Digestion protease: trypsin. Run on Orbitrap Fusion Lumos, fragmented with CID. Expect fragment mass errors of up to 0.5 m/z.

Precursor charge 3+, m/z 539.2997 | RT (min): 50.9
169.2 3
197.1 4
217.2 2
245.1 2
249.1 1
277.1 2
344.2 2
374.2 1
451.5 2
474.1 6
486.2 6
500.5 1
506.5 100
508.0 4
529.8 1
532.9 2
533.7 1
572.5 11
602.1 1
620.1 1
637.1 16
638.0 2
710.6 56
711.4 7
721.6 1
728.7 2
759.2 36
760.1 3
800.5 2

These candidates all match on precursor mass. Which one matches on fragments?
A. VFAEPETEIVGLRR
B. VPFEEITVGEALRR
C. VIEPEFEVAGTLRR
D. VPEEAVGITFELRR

Option B: VPFEEITVGEALRR.

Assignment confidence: firm
Matched peaks: 506.5: y13(3+); 710.6: y12(2+); 759.2: y13(2+); 637.1: y11(2+); 572.5: y10(2+); 474.1: y12(3+); 508.0: y9(2+); 197.1: b2; 169.2: a2; 451.5: y8(2+); 800.5: y7